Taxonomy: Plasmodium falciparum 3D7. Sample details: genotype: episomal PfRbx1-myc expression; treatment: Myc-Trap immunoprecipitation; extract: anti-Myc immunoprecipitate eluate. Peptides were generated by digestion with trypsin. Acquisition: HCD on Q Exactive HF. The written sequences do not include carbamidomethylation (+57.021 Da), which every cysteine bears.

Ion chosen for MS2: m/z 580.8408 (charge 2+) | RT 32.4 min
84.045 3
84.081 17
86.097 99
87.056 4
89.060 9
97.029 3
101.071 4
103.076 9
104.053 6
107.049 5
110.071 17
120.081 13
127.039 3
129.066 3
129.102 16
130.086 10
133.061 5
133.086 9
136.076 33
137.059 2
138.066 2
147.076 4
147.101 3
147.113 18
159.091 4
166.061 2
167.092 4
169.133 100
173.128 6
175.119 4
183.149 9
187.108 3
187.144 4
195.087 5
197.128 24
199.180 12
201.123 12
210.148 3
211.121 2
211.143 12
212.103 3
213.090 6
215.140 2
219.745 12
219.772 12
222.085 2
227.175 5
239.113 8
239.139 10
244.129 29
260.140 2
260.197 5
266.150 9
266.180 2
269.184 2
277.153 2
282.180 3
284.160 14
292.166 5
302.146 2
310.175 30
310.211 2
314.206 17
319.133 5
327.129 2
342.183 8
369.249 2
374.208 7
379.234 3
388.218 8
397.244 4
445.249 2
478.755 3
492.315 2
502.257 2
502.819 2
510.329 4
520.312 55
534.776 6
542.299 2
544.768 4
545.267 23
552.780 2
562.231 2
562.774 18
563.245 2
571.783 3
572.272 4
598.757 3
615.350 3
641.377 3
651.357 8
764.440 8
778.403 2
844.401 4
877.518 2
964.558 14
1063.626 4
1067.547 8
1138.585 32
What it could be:
1) PVSILMPIYK - very high
Monoisotopic mass: 1159.6675 Da; Cleavages seen: 8 of 9; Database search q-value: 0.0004; Precursor neutral mass: 1159.667 Da; Residues the ladder does not order: P7-I8
Marked peaks:
* 84.08 = imm(K-NH3)
* 86.10 = imm(L/I)
* 104.05 = imm(M)
* 129.10 = y1-H2O
* 130.09 = y1-NH3
* 136.08 = imm(Y)
* 147.11 = y1
* 169.13 = a2
* 173.13 = internal SI-CO
* 183.15 = internal PI-CO
* 187.11 = internal VS
* 197.13 = b2
* 199.18 = internal IL-CO
* 201.12 = internal SI
* 211.14 = internal PI
* 227.18 = internal IL
* 266.15 = b3-H2O
* 277.15 = internal IY
* 284.16 = b3
* 292.17 = y2-H2O
* 310.18 = y2
* 314.21 = internal SIL
* 342.18 = internal LMP
* 369.25 = a4
* 374.21 = y6-NH3++
* 379.23 = b4-H2O
* 397.24 = b4
* 445.25 = internal SILM
* 492.32 = b5-H2O
* 510.33 = b5
* 520.31 = y4
* 641.38 = b6
* 651.36 = y5
* 764.44 = y6
* 877.52 = y7
* 964.56 = y8
* 1063.63 = y9